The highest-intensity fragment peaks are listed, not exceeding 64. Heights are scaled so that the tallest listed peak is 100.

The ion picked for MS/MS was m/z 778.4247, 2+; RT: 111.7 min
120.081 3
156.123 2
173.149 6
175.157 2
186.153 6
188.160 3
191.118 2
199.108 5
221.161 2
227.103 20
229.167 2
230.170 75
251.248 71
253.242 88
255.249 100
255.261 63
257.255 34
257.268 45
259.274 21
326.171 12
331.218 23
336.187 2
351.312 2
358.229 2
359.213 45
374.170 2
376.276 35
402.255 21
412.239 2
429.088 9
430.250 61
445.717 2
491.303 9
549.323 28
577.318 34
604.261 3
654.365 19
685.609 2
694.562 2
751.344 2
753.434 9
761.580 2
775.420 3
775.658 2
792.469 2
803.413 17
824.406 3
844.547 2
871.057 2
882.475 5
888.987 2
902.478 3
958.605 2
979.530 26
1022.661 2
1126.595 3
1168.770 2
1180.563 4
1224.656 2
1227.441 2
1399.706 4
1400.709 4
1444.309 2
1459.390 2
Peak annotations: 376.276 = y_1+ +K[+229.1629], 491.303 = y_2+ +D, 654.365 = y_3+ +Y, 753.434 = y_4+ +V, 882.475 = y_5+ +E, 979.530 = y_6+ +P, 1126.595 = y_7+ +F, 359.213 = b_1+ +[+229.1629]-E, 430.250 = b_2+ +A, 577.318 = b_3+ +F, 803.413 = b_5+ +PE, 902.478 = b_6+ +V, 1180.563 = b_8+ +YD, 412.239 = b_2-H2O+, 331.218 = a_1+, 402.255 = a_2+, 549.323 = a_3+, 775.420 = a_5+, 326.171 = int. PEV, 374.170 = int. FPE, 604.261 = int. PEVYD, 120.081 = Imm-F, 230.170 = intact tag
Proposed peptide: [+229.1629]-EAFPEVYDK[+229.1629] [0.99]
Modifications: a TMT 6/10/11-plex tag on the N-terminus and a TMT 6/10/11-plex tag on K9; Molecular formula: C67[13C]8H112N12[15N]2O21; Precursor error: +0.8 ppm; Explained intensity: 45%; Backbone bonds with an ion: 8 of 8; From protein: Delta(24)-sterol reductase (A0A3Q2E8B8); Location: 400-408; Protein's organism: Cyprinodon variegatus; Precursor neutral mass: 1554.835 Da

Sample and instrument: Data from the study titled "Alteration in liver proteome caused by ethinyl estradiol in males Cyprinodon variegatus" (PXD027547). Sample: Cyprinodon variegatus. Experimental condition: run type: fraction series; material: liver; sex: male; TMT mix: 5 ethinyl estradiol 100 ng/L pools and 5 solvent control (DMSO) pools; time: 7 days exposure. Protein digestion was performed with trypsin. Spectra from LTQ Orbitrap Elite.